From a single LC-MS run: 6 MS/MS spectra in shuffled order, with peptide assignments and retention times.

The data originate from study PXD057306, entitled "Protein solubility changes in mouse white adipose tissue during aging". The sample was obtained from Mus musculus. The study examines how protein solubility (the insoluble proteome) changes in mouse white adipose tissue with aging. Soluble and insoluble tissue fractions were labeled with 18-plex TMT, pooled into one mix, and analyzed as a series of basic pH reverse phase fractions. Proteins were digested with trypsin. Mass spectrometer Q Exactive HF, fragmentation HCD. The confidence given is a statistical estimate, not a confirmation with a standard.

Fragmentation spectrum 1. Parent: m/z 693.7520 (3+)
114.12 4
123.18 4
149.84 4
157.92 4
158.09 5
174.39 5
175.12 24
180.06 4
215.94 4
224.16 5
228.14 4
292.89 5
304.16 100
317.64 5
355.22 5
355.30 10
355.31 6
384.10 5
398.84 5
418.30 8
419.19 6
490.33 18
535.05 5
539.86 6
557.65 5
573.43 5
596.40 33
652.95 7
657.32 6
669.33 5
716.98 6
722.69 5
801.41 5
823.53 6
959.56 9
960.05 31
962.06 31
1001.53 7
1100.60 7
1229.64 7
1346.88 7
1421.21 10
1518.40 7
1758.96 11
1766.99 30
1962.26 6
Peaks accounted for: 175.12: y1 +R; 304.16: y2 +E; 419.19: y3 +D; 1001.53: y8; 1100.60: y9 +V; 1229.64: y10 +E; 418.30: b1 +[TMTpro]-L; 490.33: b3²⁺ +K[TMTpro]E; 539.86: b4²⁺ +V; 596.40: b5²⁺ +L; 652.95: b6²⁺ +L; 716.98: b7²⁺ +Q; 158.09: y1-NH3; 228.14: internal QV
Ranking:
1) [TMTpro]-LK[TMTpro]EVLLQVEDER: 99%
RT: 69.0 min

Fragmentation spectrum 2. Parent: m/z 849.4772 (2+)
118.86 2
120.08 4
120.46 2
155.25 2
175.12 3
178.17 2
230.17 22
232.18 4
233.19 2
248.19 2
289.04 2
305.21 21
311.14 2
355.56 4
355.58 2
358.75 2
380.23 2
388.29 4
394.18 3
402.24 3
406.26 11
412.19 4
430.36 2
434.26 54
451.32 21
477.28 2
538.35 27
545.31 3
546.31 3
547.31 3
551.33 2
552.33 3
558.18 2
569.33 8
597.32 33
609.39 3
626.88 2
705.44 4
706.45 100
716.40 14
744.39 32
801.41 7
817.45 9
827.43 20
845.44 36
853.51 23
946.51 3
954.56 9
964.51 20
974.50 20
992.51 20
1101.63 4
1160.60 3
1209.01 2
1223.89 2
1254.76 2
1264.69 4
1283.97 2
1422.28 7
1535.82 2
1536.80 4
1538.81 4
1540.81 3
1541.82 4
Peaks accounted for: 451.32: y1 +K[TMTpro]; 538.35: y2 +S; 609.39: y3 +A; 706.45: y4 +P; 853.51: y5 +F; 954.56: y6 +T; 1101.63: y7 +F; 1264.69: y8 +Y; 434.26: b1 +[TMTpro]-E; 597.32: b2 +Y; 744.39: b3 +F; 845.44: b4 +T; 992.51: b5 +F; 1160.60: b7 +PA; 827.43: b4-H2O; 974.50: b5-H2O; 406.26: a1; 569.33: a2; 716.40: a3; 817.45: a4; 964.51: a5; 311.14: internal YF; 394.18: internal YFT-H2O; 412.19: internal YFT; 120.08: imm F; 305.21: tag ion
Ranking:
1) [TMTpro]-EYFTFPASK[TMTpro]: 99%
RT: 54.5 min

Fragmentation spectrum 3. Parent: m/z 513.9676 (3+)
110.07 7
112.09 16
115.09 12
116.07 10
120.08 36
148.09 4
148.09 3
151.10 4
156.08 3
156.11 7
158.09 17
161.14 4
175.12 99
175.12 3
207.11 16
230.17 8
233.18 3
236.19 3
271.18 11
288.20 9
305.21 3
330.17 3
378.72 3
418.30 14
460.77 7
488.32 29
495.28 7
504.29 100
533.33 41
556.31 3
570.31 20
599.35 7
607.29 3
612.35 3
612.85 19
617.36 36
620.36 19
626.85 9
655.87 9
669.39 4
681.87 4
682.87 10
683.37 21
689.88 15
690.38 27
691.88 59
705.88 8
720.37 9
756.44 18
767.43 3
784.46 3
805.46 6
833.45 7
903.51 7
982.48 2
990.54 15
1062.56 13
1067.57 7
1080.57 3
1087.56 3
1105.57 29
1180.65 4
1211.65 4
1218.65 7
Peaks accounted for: 175.12: y1 +R; 288.20: y2 +L; 488.32: y4 +SI; 617.36: y5 +E; 460.77: y7²⁺ +FR; 504.29: y8²⁺ +S; 418.30: b1 +[TMTpro]-L; 533.33: b2 +D; 620.36: b3 +S; 767.43: b4 +F; 570.31: b7²⁺ +RES; 626.85: b8²⁺ +I; 158.09: y1-NH3; 271.18: y2-NH3; 599.35: y5-H2O; 756.44: y6-NH3; 378.72: y6-NH3²⁺; 903.51: y7-NH3; 990.54: y8-NH3; 495.28: y8-H2O²⁺; 1105.57: y9-NH3; 330.17: internal ESI; 112.09: imm R-NH3; 120.08: imm F; 305.21: tag ion
Ranking:
1) [TMTpro]-LDSFRESILR: 99%
RT: 45.4 min

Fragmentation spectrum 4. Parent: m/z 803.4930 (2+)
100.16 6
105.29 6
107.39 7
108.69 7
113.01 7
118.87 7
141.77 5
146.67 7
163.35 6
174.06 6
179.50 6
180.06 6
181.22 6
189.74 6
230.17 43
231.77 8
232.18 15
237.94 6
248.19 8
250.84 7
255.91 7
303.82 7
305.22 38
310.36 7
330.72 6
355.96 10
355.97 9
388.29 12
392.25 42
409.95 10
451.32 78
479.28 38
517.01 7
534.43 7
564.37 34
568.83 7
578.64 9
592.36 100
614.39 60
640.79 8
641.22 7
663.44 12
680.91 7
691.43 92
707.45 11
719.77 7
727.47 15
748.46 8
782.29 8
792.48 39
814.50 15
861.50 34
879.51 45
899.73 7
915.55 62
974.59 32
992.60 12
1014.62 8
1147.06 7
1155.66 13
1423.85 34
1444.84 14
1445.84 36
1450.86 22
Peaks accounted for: 451.32: y1 +K[TMTpro]; 614.39: y2 +Y; 727.47: y3 +L; 814.50: y4 +S; 915.55: y5 +T; 1014.62: y6 +V; 392.25: b1 +[TMTpro]-S; 479.28: b2 +S; 592.36: b3 +L; 691.43: b4 +V; 792.48: b5 +T; 879.51: b6 +S; 992.60: b7 +L; 1155.66: b8 +Y; 861.50: b6-H2O; 974.59: b7-H2O; 564.37: a3; 663.44: a4; 305.22: tag ion
Ranking:
1) [TMTpro]-SSLVTSLYK[TMTpro]: 99%
RT: 49.3 min

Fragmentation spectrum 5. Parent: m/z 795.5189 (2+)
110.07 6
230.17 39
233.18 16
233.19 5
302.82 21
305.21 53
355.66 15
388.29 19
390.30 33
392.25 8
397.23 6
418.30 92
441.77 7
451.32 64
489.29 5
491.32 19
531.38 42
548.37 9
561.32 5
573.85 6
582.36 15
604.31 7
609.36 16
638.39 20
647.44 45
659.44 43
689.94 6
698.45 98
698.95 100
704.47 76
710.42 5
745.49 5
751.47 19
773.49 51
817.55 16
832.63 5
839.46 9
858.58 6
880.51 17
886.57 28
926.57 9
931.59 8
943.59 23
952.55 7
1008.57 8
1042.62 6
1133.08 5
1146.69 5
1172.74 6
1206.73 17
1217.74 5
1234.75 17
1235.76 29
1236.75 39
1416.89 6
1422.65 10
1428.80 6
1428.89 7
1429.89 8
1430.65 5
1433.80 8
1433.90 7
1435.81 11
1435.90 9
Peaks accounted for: 451.32: y1 +K[TMTpro]; 647.44: y3 +PV; 704.47: y4 +G; 817.55: y5 +L; 931.59: y6 +N; 1172.74: y8 +IQ; 418.30: b1 +[TMTpro]-L; 531.38: b2 +I; 659.44: b3 +Q; 773.49: b4 +N; 886.57: b5 +L; 943.59: b6 +G; 1042.62: y7-NH3; 926.57: b6-NH3; 390.30: a1; 745.49: a4; 858.58: a5; 305.21: tag ion
Ranking:
1) [TMTpro]-LIQNLGPVK[TMTpro]: 99%
RT: 52.5 min

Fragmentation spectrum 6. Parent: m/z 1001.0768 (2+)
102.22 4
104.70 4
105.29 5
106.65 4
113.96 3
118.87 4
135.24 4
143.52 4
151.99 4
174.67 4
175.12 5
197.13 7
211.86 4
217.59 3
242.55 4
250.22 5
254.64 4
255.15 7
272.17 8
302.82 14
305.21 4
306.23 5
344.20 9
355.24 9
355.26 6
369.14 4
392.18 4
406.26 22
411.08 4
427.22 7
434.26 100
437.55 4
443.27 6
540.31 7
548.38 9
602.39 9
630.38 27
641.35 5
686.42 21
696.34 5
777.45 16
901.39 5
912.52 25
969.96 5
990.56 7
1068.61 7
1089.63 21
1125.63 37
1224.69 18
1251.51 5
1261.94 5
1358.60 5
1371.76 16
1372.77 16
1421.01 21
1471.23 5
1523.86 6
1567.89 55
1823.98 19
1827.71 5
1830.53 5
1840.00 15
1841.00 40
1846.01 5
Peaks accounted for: 175.12: y1 +R; 272.17: y2 +P; 686.42: y6; 912.52: y8 +PE; 1068.61: y10 +GV; 1125.63: y11 +G; 1224.69: y12 +V; 1371.76: y13 +F; 1567.89: y15 +PV; 434.26: b1 +[TMTpro]-E; 630.38: b3 +PV; 777.45: b4 +F; 990.56: b7 +VGG; 1089.63: b8 +V; 255.15: y2-NH3; 406.26: a1; 602.39: a3; 197.13: internal PV; 344.20: internal PVF; 427.22: internal PESL; 443.27: internal PVFV; 540.31: internal PESLL; 641.35: internal PESLLT; 305.21: tag ion; 1372.77: y13 isotope
Ranking:
1) [TMTpro]-EPVFVGGVPESLLTPR: 99%
RT: 72.6 min